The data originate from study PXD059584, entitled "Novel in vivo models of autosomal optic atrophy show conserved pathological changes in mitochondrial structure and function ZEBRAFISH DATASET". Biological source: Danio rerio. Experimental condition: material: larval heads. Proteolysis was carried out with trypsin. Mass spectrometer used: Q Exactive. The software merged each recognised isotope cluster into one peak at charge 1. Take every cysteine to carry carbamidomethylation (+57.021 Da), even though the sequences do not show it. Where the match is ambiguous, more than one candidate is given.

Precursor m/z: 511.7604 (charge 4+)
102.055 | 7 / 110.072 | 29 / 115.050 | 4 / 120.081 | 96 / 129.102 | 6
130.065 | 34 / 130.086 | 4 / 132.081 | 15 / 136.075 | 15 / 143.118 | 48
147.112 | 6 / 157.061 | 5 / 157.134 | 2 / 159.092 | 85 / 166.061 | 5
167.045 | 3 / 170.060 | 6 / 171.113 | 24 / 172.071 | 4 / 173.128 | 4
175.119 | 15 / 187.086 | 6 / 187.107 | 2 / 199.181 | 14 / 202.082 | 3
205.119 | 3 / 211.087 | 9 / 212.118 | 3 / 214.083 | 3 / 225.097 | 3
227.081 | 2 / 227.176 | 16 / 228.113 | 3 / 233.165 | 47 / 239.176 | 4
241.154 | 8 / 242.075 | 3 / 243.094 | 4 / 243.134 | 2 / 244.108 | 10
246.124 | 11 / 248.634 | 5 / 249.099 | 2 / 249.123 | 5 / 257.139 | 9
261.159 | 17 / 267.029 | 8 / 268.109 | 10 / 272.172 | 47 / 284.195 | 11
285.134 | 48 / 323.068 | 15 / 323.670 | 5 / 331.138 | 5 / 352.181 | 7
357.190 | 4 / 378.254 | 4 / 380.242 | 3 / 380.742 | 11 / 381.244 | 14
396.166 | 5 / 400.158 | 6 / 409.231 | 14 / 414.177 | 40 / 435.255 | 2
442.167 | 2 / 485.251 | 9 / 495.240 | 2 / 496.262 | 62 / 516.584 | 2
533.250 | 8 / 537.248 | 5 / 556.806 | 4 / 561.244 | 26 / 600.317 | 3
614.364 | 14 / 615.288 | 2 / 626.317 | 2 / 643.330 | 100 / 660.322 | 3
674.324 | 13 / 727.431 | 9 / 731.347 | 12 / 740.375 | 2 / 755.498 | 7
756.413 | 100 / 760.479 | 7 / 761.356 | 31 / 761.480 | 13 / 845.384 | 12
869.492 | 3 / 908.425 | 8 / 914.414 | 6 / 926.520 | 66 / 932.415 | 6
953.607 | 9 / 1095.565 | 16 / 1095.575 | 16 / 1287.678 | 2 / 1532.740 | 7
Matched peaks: 175.12 (y1 +R), 272.17 (y2 +P), 409.23 (y3 +H), 205.12 (y3++), 496.26 (y4 +S), 248.63 (y4++), 643.33 (y5 +F), 756.41 (y6 +L), 869.49 (y7 +I), 435.26 (y7++), 926.52 (y8 +G), 556.81 (y9++ +W), 600.32 (y10++ +S), 285.13 (b2 +FH), 414.18 (b3 +E), 561.24 (b4 +F), 674.32 (b5 +L), 731.35 (b6 +G), 845.38 (b7 +N), 932.42 (b8 +S), 1095.58 (y9-NH3), 396.17 (b3-H2O), 914.41 (b8-H2O), 257.14 (a2), 533.25 (a4), 143.12 (int LG-CO), 171.11 (int LG), 172.07 (int GN), 199.18 (int IL-CO), 202.08 (int NS), 225.10 (int SH), 227.18 (int IL), 233.17 (int FL-CO), 244.11 (int WG), 261.16 (int FL), 284.20 (int GIL), 331.14 (int SWG), 357.19 (int WGI), 485.25 (int LFSH), 102.06 (E immonium), 110.07 (H immonium), 120.08 (F immonium), 159.09 (W immonium)
Putative peptide: FHEFLGNSWGILFSHPR
Certainty: 0.99
Formula: C98H134N26O23 | Precursor error: +0.5 ppm | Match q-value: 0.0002 | Protein: Peroxiredoxin-6 (prdx6, Q6PBK9) | Residues: 24-40 | Protein's organism: Danio rerio